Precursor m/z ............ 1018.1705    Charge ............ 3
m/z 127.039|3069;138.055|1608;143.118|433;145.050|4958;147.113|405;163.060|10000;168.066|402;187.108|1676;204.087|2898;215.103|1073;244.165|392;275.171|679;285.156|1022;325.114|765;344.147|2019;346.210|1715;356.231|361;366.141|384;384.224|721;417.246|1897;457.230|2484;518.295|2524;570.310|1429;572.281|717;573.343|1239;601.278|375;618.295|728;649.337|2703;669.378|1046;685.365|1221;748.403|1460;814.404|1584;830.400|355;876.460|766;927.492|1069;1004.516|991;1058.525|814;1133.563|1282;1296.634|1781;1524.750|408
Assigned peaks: y1 147.113, y2 275.171, y3 346.210, y4 417.246, y5 518.295, b5 572.281, y6 649.337, b6 685.365, y7 748.403, b7 814.404, y8 876.460, b8 927.492, y9 1004.516, b9 1058.525, y10 1133.563, y11 1296.634, y13 1524.750
Best candidate: SRQEALELMNQNLDIYEQQVMTAAQK at M+1 (0.90)
Mods: none
Monoisotopic mass: 3050.4801 Da
Intensity explained: 36%
Protein: Biotinidase (BTD, P43251)
Protein positions: 78-103
Measured neutral mass: 3051.490 Da (M+1 peak)

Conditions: The specimen is from Homo sapiens. Frag. method: HCD.